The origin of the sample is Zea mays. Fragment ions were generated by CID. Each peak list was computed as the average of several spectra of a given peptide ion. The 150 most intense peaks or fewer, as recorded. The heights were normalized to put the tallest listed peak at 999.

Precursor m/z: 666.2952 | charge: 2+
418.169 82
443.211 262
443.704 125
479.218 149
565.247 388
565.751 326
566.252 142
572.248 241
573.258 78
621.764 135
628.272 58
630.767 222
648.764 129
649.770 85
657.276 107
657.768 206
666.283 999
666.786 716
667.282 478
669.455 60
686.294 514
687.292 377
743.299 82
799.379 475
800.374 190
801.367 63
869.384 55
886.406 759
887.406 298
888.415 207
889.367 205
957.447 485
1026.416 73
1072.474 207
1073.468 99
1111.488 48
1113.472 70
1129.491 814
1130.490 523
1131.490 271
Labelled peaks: 443.21 [y3]; 572.25 [y4]; 686.29 [y5]; 799.38 [y6]; 886.41 [y7]; 443.70 [y7(2+)]; 957.45 [y8]; 479.22 [y8(2+)]; 1072.47 [y9]; 1129.49 [y10]; 565.25 [y10(2+)]; 630.77 [y11(2+)]; 889.37 [b9]; 1026.42 [b10]; 869.38 [y7-NH3]; 1111.49 [y10-H2O]; 621.76 [y11-H2O(2+)]; 628.27 [b7-H2O]; 743.30 [b8-NH3]; 657.28 [parent-H2O(2+)]; 657.77 [parent-NH3(2+)]; 666.28 [parent(2+)]; 565.75 [y10(2+) iso1]; 566.25 [y10(2+) iso2]; 573.26 [y4 iso1]; 666.79 [parent(2+) iso1]; 667.28 [parent(2+) iso2]; 687.29 [y5 iso1]; 800.37 [y6 iso1]; 801.37 [y6 iso2]; 887.41 [y7 iso1]; 888.42 [y7 iso2]; 1073.47 [y9 iso1]; 1130.49 [y10 iso1]; 1131.49 [y10 iso2]
Interpretation: AMGDASINEHMR
Est. probability: 0.99
Competing matches: none found
PTMs: none | Calculated monoisotopic mass: 1330.5758 Da | Intensity explained: 96% | Order not shown by the fragments: M11-R12